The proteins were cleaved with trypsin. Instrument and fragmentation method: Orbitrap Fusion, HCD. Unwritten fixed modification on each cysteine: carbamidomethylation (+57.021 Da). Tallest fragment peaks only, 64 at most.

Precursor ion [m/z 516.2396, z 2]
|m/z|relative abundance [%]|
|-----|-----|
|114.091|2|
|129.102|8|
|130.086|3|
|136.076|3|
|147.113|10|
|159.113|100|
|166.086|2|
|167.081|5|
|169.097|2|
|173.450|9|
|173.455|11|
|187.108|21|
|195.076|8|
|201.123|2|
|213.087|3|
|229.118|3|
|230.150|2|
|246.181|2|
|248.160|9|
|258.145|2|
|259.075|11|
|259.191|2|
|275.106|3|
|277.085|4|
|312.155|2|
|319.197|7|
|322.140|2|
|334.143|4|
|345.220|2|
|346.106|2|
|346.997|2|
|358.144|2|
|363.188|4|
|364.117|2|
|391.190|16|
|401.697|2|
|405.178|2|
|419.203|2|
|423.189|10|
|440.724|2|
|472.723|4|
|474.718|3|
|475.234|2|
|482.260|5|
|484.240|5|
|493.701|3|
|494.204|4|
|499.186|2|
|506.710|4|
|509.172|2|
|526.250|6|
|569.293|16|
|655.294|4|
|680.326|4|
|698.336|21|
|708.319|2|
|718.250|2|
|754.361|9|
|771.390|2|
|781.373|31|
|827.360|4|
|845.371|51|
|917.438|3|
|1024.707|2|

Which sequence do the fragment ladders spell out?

With m/z 516.2396 and charge 2+, the precursor has a neutral mass of 1030.465 Da.

Series: y; read from: C-terminus; start: water plus a proton (19.018):
y1 147.113: +128.095 = K
y2 248.160: +101.047 = T
y3 319.197: +71.037 = A
y4 482.260: +163.063 = Y
y5 569.293: +87.033 = S
y6 698.336: +129.043 = E
y7 845.371: +147.035 = M(+15.99)
Remaining mass between the last y ion and MH+: 186.10 = a mass that would fit S + V

b ions read from the N-terminal end; the starting point is a proton (1.007):
b2 187.108: +186.101 = a mass that would fit S + V
b3 334.143: +147.035 = M(+15.99)

Partial sequence: [186.101]M[Oxidation]ESYATK.

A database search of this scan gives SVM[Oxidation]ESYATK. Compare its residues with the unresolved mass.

186.101 = SV (calculated 186.100)
Total: 1030.464 Da calculated, 1030.465 Da from the precursor.

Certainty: confident
Peak annotations: 129.102 = y1-H2O; 130.086 = y1-NH3; 136.076 = immonium Y; 147.113 = y1; 159.113 = a2; 169.097 = b2-H2O; 187.108 = b2; 230.150 = y2-H2O; 248.160 = y2; 259.075 = internal-M[Oxidation]E-H2O; 277.085 = internal-M[Oxidation]E; 319.197 = y3; 322.140 = internal-SYA; 334.143 = b3; 346.106 = internal-M[Oxidation]ES-H2O; 364.117 = internal-M[Oxidation]ES; 391.190 = y7-CH4SO++; 423.189 = y7++; 440.724 = y8-CH4SO++; 472.723 = y8++; 482.260 = y4; 484.240 = p-CH4SO++; 569.293 = y5; 680.326 = y6-H2O; 698.336 = y6; 781.373 = y7-CH4SO; 827.360 = y7-H2O; 845.371 = y7